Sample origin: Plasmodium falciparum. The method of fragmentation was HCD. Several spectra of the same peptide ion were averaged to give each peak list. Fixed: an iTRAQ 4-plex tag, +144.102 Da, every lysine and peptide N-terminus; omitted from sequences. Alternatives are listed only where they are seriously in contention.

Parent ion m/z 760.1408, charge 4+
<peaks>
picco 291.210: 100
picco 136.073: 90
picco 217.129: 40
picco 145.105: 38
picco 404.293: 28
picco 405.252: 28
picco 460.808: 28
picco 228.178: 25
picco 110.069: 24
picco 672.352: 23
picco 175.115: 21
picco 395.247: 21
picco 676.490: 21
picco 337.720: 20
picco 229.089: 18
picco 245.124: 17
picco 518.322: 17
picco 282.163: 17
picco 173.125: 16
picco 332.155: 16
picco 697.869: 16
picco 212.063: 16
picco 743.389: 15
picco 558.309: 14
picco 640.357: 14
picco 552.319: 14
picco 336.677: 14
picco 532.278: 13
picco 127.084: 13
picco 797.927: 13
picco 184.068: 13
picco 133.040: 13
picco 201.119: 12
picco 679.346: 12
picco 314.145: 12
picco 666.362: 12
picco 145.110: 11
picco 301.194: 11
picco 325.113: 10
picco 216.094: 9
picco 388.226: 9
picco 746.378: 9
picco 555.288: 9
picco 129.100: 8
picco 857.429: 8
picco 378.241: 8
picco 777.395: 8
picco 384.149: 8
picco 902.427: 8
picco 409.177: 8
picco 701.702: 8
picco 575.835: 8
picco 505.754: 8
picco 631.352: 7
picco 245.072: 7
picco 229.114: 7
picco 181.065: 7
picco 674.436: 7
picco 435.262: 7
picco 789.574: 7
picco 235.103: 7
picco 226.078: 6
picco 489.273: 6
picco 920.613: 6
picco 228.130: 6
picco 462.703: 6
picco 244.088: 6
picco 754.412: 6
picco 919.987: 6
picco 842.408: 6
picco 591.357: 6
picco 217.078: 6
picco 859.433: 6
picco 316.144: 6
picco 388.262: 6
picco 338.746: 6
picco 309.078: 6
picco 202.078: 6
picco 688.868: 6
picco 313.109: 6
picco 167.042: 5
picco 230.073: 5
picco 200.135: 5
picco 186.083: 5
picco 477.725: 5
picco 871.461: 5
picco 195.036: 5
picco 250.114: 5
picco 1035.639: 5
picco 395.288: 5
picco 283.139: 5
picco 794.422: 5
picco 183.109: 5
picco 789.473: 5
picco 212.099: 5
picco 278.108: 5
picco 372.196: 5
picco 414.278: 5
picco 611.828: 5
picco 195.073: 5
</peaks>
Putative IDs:
- HLYNANNNNPFSLDEDDMIKLK - 99%
PTMs: only the fixed ones | Theoretical neutral mass: 3036.5340 Da | Order not fixed by the main ion series: none
Assignments: 110.069: imm. H, 136.073: imm. Y, 145.110: whole tag, 173.125: int(SL-CO), 183.109: int(SL-H2O), 186.083: int(NA), 201.119: int(SL), 212.099: int(NP), 217.078: int(DE-CO), 217.129: int(PF-CO), 229.089: int(NN), 229.114: int(LD), 235.103: int(FS), 245.072: int(DE), 245.124: int(PF), 250.114: int(YN-CO), 278.108: int(YN), 282.163: b1, 291.210: y1, 314.145: int(PFS-H2O), 316.144: int(SLD), 332.155: int(PFS), 336.677: b4^2+, 338.746: y3^2+, 372.196: b5^2+, 395.247: b2, 395.288: y4^2+, 404.293: y2, 460.808: y5^2+, 477.725: b7-NH3^2+, 518.322: y6^2+, 532.278: y11^3+, 558.309: b3, 575.835: y7^2+, 631.352: y8-H2O^2+, 640.357: y8^2+, 672.352: b4, 676.490: y3, 688.868: y9-H2O^2+, 697.869: y9^2+, 743.389: b5, 754.412: y10^2+, 789.574: y4, 797.927: y11^2+, 857.429: b6, 871.461: y12^2+, 919.987: y13^2+, 920.613: y5, 1035.639: y6